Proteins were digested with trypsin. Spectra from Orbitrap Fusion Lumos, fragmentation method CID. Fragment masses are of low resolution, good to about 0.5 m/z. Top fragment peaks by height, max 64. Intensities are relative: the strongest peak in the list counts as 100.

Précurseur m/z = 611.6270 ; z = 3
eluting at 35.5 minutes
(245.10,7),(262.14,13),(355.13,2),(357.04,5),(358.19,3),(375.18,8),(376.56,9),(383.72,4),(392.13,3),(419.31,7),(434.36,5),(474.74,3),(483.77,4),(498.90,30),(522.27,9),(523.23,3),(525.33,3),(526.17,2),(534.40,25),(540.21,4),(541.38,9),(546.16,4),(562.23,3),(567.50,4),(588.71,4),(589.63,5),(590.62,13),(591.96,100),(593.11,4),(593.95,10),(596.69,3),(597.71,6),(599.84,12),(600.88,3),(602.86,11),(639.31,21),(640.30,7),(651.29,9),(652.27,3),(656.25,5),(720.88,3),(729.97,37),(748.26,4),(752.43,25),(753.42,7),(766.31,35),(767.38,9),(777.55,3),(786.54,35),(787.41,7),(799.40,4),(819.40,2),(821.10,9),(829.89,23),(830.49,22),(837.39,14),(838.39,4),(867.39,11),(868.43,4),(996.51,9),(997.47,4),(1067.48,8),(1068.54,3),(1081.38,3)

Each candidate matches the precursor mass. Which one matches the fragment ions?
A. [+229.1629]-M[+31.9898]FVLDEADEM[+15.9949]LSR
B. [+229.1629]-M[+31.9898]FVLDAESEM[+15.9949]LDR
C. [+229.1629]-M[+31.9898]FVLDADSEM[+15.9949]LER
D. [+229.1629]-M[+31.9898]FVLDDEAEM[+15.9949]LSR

A ([+229.1629]-M[+31.9898]FVLDEADEM[+15.9949]LSR).

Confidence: 0.85
Fragment matches: y2-17 = 245.10 | y2 = 262.14 | y3 = 375.18 | y6^2 = 383.72 | y7^2 = 419.31 | y8^2 = 483.77 | b6^2 = 498.90 | y4 = 522.27 | y4+i = 523.23 | b7^2 = 534.40 | b2 = 540.21 | y9^2 = 541.38 | b8^2 = 591.96 | y10^2 = 597.71 | b3 = 639.31 | b3+i = 640.30 | y5 = 651.29 | y5+i = 652.27 | b9^2 = 656.25 | b10^2 = 729.97 | y6-18 = 748.26 | b4 = 752.43 | b4+i = 753.42 | y6 = 766.31 | y6+i = 767.38 | b11^2 = 786.54 | b12-18^2 = 821.10 | b12^2 = 829.89 | y7 = 837.39 | y7+i = 838.39 | b5 = 867.39 | b5+i = 868.43 | b6 = 996.51 | b6+i = 997.47 | b7 = 1067.48 | b7+i = 1068.54 | y9 = 1081.38